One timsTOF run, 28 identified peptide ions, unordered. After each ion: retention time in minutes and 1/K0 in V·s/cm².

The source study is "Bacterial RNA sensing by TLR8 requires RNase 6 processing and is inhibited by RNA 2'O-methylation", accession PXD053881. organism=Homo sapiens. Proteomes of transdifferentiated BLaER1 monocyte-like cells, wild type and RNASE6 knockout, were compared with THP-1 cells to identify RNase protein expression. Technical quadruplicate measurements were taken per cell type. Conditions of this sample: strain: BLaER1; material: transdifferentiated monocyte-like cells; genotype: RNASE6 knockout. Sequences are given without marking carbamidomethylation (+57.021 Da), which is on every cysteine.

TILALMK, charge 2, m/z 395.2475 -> 1/K0 0.744, RT 52.3 min
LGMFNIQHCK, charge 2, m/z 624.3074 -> 1/K0 0.958, RT 35.2 min
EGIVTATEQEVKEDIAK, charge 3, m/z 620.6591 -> 1/K0 0.876, RT 64.7 min
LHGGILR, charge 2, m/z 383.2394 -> 1/K0 0.754, RT 13.8 min
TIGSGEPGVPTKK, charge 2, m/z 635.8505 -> 1/K0 0.940, RT 11.8 min
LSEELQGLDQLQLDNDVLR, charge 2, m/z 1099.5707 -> 1/K0 1.235, RT 82.6 min
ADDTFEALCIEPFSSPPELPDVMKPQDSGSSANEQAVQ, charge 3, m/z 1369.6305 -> 1/K0 1.134, RT 89.7 min
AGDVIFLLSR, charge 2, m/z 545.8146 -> 1/K0 0.851, RT 74.0 min
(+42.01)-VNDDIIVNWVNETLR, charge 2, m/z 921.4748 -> 1/K0 1.087, RT 94.5 min
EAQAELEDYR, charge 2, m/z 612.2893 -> 1/K0 0.925, RT 24.6 min
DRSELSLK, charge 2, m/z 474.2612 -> 1/K0 0.843, RT 12.7 min
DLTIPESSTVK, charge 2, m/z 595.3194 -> 1/K0 0.899, RT 41.7 min
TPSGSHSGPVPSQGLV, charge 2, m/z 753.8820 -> 1/K0 0.993, RT 34.2 min
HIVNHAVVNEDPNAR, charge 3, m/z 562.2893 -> 1/K0 0.855, RT 10.1 min
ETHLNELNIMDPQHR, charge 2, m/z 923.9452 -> 1/K0 1.132, RT 43.6 min
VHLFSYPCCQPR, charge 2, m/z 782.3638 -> 1/K0 1.015, RT 41.1 min
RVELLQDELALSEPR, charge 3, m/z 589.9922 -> 1/K0 0.891, RT 64.9 min
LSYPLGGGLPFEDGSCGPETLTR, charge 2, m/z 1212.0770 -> 1/K0 1.258, RT 82.5 min
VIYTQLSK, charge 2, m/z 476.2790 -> 1/K0 0.826, RT 23.6 min
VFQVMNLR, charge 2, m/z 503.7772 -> 1/K0 0.849, RT 54.4 min
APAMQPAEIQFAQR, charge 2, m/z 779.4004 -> 1/K0 1.020, RT 51.1 min
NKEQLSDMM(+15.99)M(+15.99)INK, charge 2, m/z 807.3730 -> 1/K0 1.015, RT 15.2 min
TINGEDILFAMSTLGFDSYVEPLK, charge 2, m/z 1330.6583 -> 1/K0 1.350, RT 95.2 min
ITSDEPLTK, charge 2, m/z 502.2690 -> 1/K0 0.813, RT 13.4 min
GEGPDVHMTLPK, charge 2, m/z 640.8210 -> 1/K0 0.931, RT 36.0 min
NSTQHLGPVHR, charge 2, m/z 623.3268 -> 1/K0 0.910, RT 6.6 min
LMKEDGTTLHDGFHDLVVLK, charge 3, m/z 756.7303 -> 1/K0 0.931, RT 60.8 min
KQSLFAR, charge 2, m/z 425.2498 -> 1/K0 0.778, RT 9.7 min